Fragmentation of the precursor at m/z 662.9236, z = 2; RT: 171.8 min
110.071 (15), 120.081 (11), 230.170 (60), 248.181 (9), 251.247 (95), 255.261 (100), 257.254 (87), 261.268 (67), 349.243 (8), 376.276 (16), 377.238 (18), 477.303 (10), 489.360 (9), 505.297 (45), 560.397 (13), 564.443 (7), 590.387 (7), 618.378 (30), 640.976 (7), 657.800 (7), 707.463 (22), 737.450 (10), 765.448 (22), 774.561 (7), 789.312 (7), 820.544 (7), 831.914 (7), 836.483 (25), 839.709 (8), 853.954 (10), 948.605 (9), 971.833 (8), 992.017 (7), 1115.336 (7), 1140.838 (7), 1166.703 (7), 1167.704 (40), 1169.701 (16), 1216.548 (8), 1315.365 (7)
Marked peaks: 376.276 y1+, 489.360 y2+, 560.397 y3+, 707.463 y4+, 820.544 y5+, 948.605 y6+, 377.238 b1+, 505.297 b2+, 618.378 b3+, 765.448 b4+, 836.483 b5+, 349.243 a1+, 477.303 a2+, 590.387 a3+, 737.450 a4+, 120.081 imm F, 230.170 intact tag
Proposed peptide: (+229.16)-FQIFALK(+229.16)
Estimated probability: 0.99
Modified residues: a TMT 6/10/11-plex tag on the N-terminus and a TMT 6/10/11-plex tag on K7 | Chemical formula: C60[13C]8H107N11[15N]2O13 | Share of listed intensity explained: 37% | Bond coverage: 6 of 6 | Source protein: KY-like immunoglobulin-like domain-containing protein (MGAL_10B048106, A0A8B6CNV4) | Position in protein: 91-97 | Observed mass: 1323.833 Da

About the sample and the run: Sample origin: Mytilus galloprovincialis. Recorded for this sample: run type: fraction series; material: gills; mixed conditions: control, solvent control (acetone) and TDCPP 10 µg/L at 7 and 28 days; extract: high pH reversed-phase peptide fraction; fraction: fraction 8. The protease here was trypsin. Acquisition was done on LTQ Orbitrap Elite.